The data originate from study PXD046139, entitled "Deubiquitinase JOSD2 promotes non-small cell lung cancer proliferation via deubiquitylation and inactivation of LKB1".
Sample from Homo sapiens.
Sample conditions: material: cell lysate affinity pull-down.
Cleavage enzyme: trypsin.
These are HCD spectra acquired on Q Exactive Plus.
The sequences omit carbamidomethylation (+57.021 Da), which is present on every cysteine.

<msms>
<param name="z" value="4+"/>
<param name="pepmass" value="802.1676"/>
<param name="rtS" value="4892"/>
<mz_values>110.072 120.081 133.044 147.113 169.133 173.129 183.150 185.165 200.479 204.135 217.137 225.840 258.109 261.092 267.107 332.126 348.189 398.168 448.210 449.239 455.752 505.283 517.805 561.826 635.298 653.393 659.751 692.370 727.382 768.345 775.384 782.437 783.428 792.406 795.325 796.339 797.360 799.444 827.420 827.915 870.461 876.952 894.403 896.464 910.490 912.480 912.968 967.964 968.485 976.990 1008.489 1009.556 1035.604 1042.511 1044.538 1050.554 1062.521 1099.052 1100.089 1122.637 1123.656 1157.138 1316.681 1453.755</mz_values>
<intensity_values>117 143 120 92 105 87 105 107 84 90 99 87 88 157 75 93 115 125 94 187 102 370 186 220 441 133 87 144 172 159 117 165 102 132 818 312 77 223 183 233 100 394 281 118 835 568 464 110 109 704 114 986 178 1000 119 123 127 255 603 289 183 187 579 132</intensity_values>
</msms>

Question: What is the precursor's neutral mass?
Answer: Take the m/z, subtract 1.00728, multiply what remains by 4, and you get 3204.641 Da.

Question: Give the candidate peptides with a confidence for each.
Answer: LPILSEEQVIMEAVAEHPIVIVCGETGSGK
Confidence in the match: 98%

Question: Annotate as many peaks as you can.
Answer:
110.07: immonium H
133.04: immonium C(cam)
147.11: y1
183.15: a2
204.14: y2
258.11: internal-EQ
261.09: internal-ME
267.11: internal-EH
332.13: internal-MEA
348.19: y4
398.17: y8++
449.24: y5
635.30: y7
653.39: b6
727.38: y14++
782.44: b7
795.33: y8
827.42: y16++
827.92: y16++ 13C
876.95: y17++
894.40: y9
910.49: b8
912.48: y18++
968.49: y19-NH3++
976.99: y19++
1009.56: b9
1042.51: y20++
1050.55: b19++
1099.05: y21++
1100.09: b20++
1122.64: b10
1316.68: y13
1453.76: b13

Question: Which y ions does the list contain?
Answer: y1, y2, y4, y5, y7, y8, y9, y13, y14, y16, y17, y18, y19, y20 and y21.

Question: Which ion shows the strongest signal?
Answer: The m/z 1042.511 peak is y20++, meaning the last 20 residues (MEAVAEHPIVIVCGETGSGK), charge 2+.

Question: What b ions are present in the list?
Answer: b6, b7, b8, b9, b10, b13, b19 and b20.

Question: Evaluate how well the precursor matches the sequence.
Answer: Theoretical m/z = 802.1675, thus error = +0.1 ppm.